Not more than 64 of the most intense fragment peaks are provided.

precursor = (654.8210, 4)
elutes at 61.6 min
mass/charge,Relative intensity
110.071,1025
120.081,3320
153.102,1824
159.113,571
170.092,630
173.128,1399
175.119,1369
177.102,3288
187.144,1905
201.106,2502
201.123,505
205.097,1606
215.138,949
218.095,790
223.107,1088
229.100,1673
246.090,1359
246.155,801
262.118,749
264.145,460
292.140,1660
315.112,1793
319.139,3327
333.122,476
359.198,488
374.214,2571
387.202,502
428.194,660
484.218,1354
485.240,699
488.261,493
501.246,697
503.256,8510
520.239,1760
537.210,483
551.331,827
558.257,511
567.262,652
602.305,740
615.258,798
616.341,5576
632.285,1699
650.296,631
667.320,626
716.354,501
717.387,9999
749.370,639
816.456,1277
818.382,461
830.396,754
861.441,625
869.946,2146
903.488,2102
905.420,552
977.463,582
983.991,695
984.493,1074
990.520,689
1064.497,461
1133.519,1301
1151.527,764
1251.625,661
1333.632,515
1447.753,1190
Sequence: GFNMSIPMPGHPVNFSSVTLEQAR - confident, 99%
Mods: none | Monoisotopic mass: 2615.2625 Da | Intensity explained: 78% | Protein: Ubiquitin-like modifier-activating enzyme ATG7 (ATG7, O95352) | Organism: Homo sapiens | Measured neutral mass: 2615.255 Da | Order not shown by the fragments: G1-F2, M4-S5, P7-M8, P9-H11, P12-V13, N14-F15
Peak assignments: [(175.119, "y1"), (246.155, "y2"), (374.214, "y3"), (503.256, "y4"), (616.341, "y5"), (717.387, "y6"), (359.198, "y6++"), (816.456, "y7"), (903.488, "y8"), (990.520, "y9"), (1251.625, "y11"), (1447.753, "y13"), (869.946, "y16++"), (983.991, "y18++"), (205.097, "b2"), (319.139, "b3"), (537.210, "b5"), (650.296, "b6"), (861.441, "y16-NH3++"), (632.285, "b6-H2O"), (177.102, "a2"), (173.128, "internal SI-CO"), (187.144, "internal TL-CO"), (201.106, "internal PM-CO"), (201.123, "internal SI"), (215.138, "internal TL"), (218.095, "internal NM-CO"), (229.100, "internal PM"), (246.090, "internal NM"), (262.118, "internal FN"), (292.140, "internal PGH"), (315.112, "internal NMS-H2O"), (333.122, "internal NMS"), (488.261, "internal PGHPV"), (602.305, "internal PGHPVN"), (110.071, "imm. H"), (120.081, "imm. F"), (984.493, "y18++ 13C")]

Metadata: Organism(s): Homo sapiens. Protease: trypsin. Fragment ions were generated by HCD.